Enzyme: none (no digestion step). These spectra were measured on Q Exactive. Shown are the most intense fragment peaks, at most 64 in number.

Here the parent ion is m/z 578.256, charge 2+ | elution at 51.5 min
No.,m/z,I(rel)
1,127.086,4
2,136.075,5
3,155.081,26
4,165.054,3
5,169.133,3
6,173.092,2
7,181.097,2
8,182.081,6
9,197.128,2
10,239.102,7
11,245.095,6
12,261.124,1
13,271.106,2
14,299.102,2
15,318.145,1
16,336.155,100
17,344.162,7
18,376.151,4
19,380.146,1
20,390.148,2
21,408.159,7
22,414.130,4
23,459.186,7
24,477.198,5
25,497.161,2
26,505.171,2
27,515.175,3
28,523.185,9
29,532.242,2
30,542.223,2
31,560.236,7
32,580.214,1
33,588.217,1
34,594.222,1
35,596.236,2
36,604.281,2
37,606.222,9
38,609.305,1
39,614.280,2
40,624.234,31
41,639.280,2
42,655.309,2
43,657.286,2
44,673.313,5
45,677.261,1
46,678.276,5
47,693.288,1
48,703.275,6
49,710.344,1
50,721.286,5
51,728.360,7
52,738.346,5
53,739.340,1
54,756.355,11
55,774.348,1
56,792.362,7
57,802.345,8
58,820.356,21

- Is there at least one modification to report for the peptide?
  Yes, the peptide has oxidation on M1.

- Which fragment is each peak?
  m/z 127.086: internal PG-CO
m/z 136.075: immonium Y
m/z 155.081: internal PG
m/z 169.133: internal PV-CO
m/z 181.097: b2-CH4SO
m/z 182.081: y1
m/z 197.128: internal PV
m/z 239.102: y2
m/z 245.095: b2
m/z 261.124: internal PY
m/z 318.145: y3-H2O
m/z 336.155: y3
m/z 344.162: b3-CH4SO
m/z 376.151: internal PYD
m/z 380.146: internal YDT
m/z 390.148: b3-H2O
m/z 408.159: b3
m/z 459.186: b4-CH4SO
m/z 477.198: internal PYDT
m/z 505.171: b4-H2O
m/z 523.185: b4
m/z 560.236: b5-CH4SO
m/z 596.236: a5
m/z 606.222: b5-H2O
m/z 624.234: b5
m/z 657.286: b6-CH4SO
m/z 693.288: a6
m/z 703.275: b6-H2O
m/z 721.286: b6
m/z 756.355: b7-CH4SO
m/z 792.362: a7
m/z 802.345: b7-H2O
m/z 820.356: b7

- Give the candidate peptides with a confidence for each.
  M[Oxidation]PYDTPVPGY
Assignment confidence: 0.99
Alternatives: none found